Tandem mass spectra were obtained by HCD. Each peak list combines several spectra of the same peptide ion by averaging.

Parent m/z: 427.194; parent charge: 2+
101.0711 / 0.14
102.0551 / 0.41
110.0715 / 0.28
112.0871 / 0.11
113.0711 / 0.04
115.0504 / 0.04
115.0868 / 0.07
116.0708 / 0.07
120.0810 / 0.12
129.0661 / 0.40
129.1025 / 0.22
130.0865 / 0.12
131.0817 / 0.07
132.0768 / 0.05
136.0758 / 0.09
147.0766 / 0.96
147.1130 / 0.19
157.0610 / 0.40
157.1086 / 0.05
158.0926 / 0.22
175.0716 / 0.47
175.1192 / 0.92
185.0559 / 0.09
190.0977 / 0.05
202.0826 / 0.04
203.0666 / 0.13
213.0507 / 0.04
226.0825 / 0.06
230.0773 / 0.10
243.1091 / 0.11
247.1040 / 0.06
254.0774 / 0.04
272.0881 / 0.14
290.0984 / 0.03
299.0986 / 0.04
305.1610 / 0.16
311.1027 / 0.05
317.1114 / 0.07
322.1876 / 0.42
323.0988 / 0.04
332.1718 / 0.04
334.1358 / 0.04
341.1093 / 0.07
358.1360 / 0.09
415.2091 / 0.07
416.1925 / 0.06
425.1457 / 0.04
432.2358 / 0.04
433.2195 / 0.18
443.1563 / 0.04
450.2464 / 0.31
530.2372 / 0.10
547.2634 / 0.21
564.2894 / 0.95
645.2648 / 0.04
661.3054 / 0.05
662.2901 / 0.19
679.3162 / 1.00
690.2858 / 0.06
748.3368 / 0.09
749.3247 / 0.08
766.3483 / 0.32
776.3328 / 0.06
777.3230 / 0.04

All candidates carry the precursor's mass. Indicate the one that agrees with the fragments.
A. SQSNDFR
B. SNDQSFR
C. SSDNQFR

C
Matched b and y ions per candidate: 3 for A, 5 for B and 8 for C.

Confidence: high, 99%
Peak assignments: 175.1192 (y1), 322.1876 (y2), 450.2464 (y3), 564.2894 (y4), 679.3162 (y5), 766.3483 (y6), 175.0716 (b2), 290.0984 (b3), 157.1086 (y1-H2O), 158.0926 (y1-NH3), 305.1610 (y2-NH3), 432.2358 (y3-H2O), 433.2195 (y3-NH3), 547.2634 (y4-NH3), 661.3054 (y5-H2O), 662.2901 (y5-NH3), 748.3368 (y6-H2O), 749.3247 (y6-NH3), 157.0610 (b2-H2O), 272.0881 (b3-H2O), 147.0766 (a2), 185.0559 (internal-SD-H2O), 202.0826 (internal-DN-CO), 203.0666 (internal-SD), 230.0773 (internal-DN), 243.1091 (internal-NQ), 299.0986 (internal-SDN-H2O), 317.1114 (internal-SDN), 358.1360 (internal-DNQ), 101.0711 (Q immonium), 112.0871 (R-NH3 immonium), 120.0810 (F immonium)